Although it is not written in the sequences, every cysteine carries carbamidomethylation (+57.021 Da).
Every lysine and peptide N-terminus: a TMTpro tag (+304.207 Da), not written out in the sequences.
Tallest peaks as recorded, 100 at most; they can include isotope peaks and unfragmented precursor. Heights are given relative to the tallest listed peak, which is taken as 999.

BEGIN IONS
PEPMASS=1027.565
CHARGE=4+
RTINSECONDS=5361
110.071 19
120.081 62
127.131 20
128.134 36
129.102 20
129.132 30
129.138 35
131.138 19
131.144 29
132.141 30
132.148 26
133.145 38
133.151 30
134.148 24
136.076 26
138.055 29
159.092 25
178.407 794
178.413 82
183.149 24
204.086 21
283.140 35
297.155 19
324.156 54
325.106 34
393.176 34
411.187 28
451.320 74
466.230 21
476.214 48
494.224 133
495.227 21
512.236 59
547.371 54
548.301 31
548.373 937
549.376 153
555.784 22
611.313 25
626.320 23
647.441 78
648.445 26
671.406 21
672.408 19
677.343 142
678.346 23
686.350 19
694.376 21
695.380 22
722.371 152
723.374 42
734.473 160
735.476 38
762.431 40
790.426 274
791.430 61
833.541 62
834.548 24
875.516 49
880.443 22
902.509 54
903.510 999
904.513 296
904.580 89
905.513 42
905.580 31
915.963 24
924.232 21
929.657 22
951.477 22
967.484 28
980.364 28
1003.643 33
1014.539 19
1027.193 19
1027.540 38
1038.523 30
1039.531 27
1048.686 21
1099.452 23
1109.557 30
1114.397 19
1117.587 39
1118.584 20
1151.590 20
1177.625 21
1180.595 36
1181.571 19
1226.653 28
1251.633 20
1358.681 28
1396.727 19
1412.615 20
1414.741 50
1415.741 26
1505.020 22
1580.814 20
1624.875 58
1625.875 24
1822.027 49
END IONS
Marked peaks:
  451.320 y1
  548.373 y2
  647.441 y3
  734.473 y4
  833.541 y5
  904.580 y6
  1003.643 y7
  548.301 b3
  677.343 b4
  790.426 b5
  903.510 b6
  1226.653 b9
  1414.741 b11
  1624.875 b13
  1396.727 b11-H2O
  762.431 a5
  875.516 a6
  283.140 int(PAN)
  324.156 int(PPE)
  411.187 int(PPES)
  512.236 int(PPEST)
  611.313 int(PANLSQ)
  127.131 reporter ion
  128.134 reporter ion
  129.132 reporter ion
  129.138 reporter ion
  131.138 reporter ion
  131.144 reporter ion
  132.141 reporter ion
  132.148 reporter ion
  133.145 reporter ion
  133.151 reporter ion
  134.148 reporter ion
  549.376 y2 iso1
  648.445 y3 iso1
  678.346 b4 iso1
  735.476 y4 iso1
  791.430 b5 iso1
  834.548 y5 iso1
  904.513 b6 iso1
  905.513 b6 iso2
  905.580 y6 iso1
  1415.741 b11 iso1
  1625.875 b13 iso1
Peptide candidates:
- GGEELLPPESTPIPANLSQNLEAAAATQVAVSVPK: secure, 99%
Mods: only the fixed ones
Cleavages seen: 14 of 34
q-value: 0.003
Taxon: Homo sapiens
Residues the ladder does not order: G1-E3, P7-E9, S10-T11, P12-I13, P14-Q28

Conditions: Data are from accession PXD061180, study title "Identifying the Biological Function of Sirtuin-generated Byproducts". The origin of the sample is Homo sapiens. Conditions of this sample: strain: HCT116; material: cell lysate; extract: soluble fraction after 48-58 °C heat gradient; multiplexed treatments: water control, O-acetyl-ADP-ribose, ADP-ribose, nicotinamide, NAD, AMP (1 mM each). Proteins were proteolysed with trypsin. Instrument: Orbitrap Fusion Lumos (fragmentation by HCD).